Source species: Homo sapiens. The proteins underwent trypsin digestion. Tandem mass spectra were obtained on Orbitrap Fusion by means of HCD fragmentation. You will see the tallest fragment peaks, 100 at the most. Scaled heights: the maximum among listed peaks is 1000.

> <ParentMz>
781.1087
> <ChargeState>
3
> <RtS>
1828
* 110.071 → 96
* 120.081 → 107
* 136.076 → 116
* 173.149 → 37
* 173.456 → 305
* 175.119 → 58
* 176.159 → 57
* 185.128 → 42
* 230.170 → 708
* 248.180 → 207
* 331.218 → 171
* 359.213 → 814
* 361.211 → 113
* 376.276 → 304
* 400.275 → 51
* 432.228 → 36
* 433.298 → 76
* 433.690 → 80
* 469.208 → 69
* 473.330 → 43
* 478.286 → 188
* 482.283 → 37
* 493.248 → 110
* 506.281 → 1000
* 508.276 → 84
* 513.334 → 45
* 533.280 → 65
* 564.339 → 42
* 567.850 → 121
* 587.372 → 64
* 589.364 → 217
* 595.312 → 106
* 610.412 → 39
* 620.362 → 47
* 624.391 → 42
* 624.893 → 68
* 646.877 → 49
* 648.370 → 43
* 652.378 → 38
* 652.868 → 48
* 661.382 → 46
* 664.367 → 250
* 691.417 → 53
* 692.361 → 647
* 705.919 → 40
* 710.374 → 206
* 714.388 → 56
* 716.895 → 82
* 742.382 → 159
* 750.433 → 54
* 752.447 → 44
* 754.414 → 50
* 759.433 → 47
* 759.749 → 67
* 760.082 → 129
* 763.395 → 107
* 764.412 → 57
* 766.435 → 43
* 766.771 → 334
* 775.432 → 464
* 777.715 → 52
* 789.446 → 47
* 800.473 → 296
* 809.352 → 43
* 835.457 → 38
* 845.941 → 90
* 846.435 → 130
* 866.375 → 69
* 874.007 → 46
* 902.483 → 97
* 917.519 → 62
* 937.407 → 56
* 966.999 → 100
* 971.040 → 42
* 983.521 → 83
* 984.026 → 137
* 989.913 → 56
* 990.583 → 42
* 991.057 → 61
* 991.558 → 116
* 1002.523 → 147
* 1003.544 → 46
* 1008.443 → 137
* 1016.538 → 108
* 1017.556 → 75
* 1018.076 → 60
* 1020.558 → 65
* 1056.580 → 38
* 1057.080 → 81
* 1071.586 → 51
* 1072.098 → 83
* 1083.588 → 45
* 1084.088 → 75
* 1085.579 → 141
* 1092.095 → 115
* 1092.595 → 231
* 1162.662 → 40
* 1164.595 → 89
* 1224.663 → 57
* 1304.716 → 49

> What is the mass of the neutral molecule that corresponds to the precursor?
Evaluating 3 × (m/z − 1.00728) gives 2340.304 Da.

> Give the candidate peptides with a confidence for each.
(tmt)-MFSFPPIDK(tmt)ETVDK(tmt) [very strong]

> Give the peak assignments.
y1 376.276
y4 691.417
y6 2+ 589.364
y7 2+ 646.877
y10 2+ 800.473
y11 2+ 874.007
y12 2+ 917.519
y13 2+ 991.057
b1 361.211
b2 508.276
b3 595.312
b4 742.382
b8 1164.595
b13 2+ 983.521
a4 714.388
p-NH3 3+ 775.432
imm(F) 120.081
intact tag 230.170
b13 2+ M+1 984.026
y13 2+ M+1 991.558

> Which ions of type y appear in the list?
y1, y4, y6, y7, y10, y11, y12 and y13.

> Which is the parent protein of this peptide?
Fibrous sheath-interacting protein 2 (FSIP2, Q5CZC0), residues 5337 to 5350.